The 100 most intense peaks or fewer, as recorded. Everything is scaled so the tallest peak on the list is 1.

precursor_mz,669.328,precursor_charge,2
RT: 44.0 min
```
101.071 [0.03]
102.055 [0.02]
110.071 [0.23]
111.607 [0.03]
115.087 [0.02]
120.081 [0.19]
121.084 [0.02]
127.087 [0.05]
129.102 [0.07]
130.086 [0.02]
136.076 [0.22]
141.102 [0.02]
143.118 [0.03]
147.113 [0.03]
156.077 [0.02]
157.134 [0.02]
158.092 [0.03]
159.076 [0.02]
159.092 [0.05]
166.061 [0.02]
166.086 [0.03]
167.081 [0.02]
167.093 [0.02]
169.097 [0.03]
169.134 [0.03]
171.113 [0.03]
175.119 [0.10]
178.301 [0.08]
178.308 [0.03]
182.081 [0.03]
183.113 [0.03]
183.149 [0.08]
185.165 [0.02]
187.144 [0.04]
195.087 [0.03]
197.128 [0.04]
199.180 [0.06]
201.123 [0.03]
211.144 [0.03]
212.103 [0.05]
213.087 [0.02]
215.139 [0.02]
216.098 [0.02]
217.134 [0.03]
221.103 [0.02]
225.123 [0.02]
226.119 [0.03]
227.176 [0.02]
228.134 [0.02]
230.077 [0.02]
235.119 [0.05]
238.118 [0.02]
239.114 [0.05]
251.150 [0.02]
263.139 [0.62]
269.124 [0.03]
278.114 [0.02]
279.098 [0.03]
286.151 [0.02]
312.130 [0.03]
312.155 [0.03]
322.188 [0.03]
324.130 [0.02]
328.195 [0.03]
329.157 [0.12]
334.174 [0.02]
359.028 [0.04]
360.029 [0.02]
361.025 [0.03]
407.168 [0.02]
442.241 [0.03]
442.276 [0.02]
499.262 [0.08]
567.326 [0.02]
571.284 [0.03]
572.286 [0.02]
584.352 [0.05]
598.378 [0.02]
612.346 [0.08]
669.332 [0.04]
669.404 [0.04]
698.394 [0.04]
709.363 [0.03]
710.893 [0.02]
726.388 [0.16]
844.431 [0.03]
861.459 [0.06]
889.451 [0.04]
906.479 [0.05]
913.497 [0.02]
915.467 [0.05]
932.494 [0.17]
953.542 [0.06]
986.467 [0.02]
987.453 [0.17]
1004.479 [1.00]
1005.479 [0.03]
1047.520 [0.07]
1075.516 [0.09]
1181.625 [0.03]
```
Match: RGDIGLNYDAPF (confidence 99%)
Molecular formula: C60H88N16O19; Explained intensity: 57%; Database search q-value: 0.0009; Protein match: protein-glutamine gamma-glutamyltransferase (O3P69_015979, A0AAW0T978); Protein positions: 431-442; Order taken from the database: R1-D3
Matched peaks:
- b9, 1004.479
- y2, 263.139
- imm(Y), 136.076
- imm(F), 120.081
- b9-NH3, 987.453
- b7, 726.388
- b3, 329.157
- b10, 1075.516
- b5, 499.262
- b6, 612.346
- a10, 1047.520
- a8, 861.459
- a6, 584.352
- b8, 889.451
- precursor++, 669.332
- a7, 698.394
- y1, 166.086
- b9 isotope, 1005.479
- int. IG, 171.113
- int. AP, 169.097
- b4, 442.241
- int. IG-CO, 143.118
- b3-NH3, 312.130
- b7-NH3, 709.363
- int. YD, 279.098
- int. AP-CO, 141.102
- int. NY, 278.114
- int. LN, 228.134
- b9-H2O, 986.467
- y3, 334.174
- imm(F) isotope, 121.084

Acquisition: This sample is of Scylla paramamosain origin. The proteins underwent trypsin digestion. The instrument in this experiment was Orbitrap Fusion Lumos; ions were fragmented by HCD.